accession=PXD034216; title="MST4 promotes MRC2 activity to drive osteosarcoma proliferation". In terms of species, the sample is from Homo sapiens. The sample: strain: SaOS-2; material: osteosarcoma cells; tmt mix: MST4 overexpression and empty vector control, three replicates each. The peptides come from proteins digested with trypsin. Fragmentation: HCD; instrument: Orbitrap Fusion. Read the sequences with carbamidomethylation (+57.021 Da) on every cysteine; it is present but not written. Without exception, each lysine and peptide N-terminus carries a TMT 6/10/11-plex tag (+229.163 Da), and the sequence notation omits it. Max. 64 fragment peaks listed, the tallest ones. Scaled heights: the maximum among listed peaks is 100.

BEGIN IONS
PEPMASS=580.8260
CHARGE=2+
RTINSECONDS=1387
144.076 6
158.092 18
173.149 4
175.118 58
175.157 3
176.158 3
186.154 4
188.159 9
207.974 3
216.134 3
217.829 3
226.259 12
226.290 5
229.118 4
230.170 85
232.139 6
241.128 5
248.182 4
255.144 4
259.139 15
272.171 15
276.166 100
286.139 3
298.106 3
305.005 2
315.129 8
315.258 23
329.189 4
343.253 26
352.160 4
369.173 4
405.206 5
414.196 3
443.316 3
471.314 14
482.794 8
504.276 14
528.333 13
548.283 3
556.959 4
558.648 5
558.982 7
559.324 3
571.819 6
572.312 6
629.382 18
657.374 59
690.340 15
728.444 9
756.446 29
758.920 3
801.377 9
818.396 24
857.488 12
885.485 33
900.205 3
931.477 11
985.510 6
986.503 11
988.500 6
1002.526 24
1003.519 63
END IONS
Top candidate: IQGEVETR, probability 0.99
Modifications: only the fixed ones | Explained intensity: 70% | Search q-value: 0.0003 | Protein: Nuclear envelope integral membrane protein 1 (NEMP1, O14524) | Organism: Homo sapiens | Order taken from the database: none
Ions assigned:
276.166: y2
230.170: tag ion
657.374: b4
175.118: y1
885.485: b6
756.446: b5
343.253: b1
818.396: y7
315.258: a1
158.092: y1-NH3
629.382: a4
259.139: y2-NH3
690.340: y6
471.314: b2
504.276: y4
528.333: b3
857.488: a6
728.444: a5
801.377: y7-NH3
315.129: internal QGE
571.819: precursor-H2O++
572.312: precursor-NH3++
405.206: y3
229.118: internal EV
286.139: internal GEV
443.316: a2
414.196: internal QGEV